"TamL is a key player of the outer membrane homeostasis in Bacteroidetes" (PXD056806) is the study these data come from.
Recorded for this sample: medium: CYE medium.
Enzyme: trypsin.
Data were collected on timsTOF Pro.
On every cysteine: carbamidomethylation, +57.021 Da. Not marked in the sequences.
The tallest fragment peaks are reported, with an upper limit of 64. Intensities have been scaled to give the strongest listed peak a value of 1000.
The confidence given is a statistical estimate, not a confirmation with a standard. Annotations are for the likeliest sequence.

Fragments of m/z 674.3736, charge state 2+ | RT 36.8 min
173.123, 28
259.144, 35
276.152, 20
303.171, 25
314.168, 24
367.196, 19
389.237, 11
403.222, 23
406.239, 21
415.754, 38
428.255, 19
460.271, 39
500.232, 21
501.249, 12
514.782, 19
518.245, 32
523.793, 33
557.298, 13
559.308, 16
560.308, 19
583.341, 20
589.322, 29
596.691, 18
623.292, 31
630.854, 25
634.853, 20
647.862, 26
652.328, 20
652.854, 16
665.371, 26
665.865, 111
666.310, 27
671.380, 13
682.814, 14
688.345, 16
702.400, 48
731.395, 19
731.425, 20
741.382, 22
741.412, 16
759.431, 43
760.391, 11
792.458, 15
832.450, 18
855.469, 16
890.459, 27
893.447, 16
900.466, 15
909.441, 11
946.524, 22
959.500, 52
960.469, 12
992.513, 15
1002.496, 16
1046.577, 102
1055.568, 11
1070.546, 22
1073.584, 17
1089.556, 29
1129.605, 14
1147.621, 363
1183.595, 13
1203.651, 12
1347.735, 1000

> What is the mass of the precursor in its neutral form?
Mass (neutral) 1346.733 Da, computed as (m/z − 1.00728) × 2.

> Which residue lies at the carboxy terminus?
Lysine (K)

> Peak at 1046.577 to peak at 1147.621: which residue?
They sit 101.044 apart, and that matches threonine (T) (residue mass 101.048).

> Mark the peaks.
{"276.152": "y2", "389.237": "y3", "460.271": "y4", "589.322": "y5", "702.400": "y6", "415.754": "y7 2+", "1046.577": "y9", "523.793": "y9 2+", "1147.621": "y10", "630.854": "y11 2+", "403.222": "b4", "518.245": "b5", "759.431": "b7", "959.500": "b9", "514.782": "y9-H2O 2+", "1129.605": "y10-H2O", "500.232": "b5-H2O", "741.412": "b7-H2O", "1055.568": "b10-NH3", "731.425": "a7", "665.371": "p-H2O 2+", "665.865": "p-NH3 2+", "1347.735": "p"}

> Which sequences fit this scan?
1. SLTTDKIEAIEK - 0.99